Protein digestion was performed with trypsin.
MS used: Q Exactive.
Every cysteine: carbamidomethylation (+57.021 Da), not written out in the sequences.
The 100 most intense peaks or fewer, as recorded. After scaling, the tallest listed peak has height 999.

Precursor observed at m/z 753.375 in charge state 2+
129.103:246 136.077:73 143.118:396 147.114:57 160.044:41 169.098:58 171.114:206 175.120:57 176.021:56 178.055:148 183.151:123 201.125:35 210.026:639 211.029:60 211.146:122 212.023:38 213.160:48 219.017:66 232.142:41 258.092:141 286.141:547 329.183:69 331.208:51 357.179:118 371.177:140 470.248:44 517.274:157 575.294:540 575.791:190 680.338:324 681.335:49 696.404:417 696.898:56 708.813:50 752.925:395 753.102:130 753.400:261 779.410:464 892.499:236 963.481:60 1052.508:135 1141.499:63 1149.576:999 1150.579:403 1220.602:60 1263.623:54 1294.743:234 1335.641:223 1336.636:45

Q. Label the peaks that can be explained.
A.
175.120  y1 +R
232.142  y2 +G
331.208  y3 +V
517.274  y5 +GE
680.338  y6 +Y
779.410  y7 +V
892.499  y8 +I
1052.508  y9 +C
1149.576  y10 +P
575.294  y10++
1220.602  y11 +A
1335.641  y12 +D
171.114  b2 +AV
286.141  b3 +D
357.179  b4 +A
143.118  a2
329.183  a4
169.098  internal-AP
213.160  internal-IV
258.092  internal-PC
371.177  internal-PCI
470.248  internal-PCIV
136.077  imm. Y
575.791  y10++ isotope
681.335  y6 isotope
1150.579  y10 isotope
1336.636  y12 isotope

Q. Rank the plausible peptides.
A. AVDAPCIVYGEVGR (confidence 0.99)

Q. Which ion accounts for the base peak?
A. m/z 1149.576 is y10: the last 10 residues (PCIVYGEVGR), charge 1+.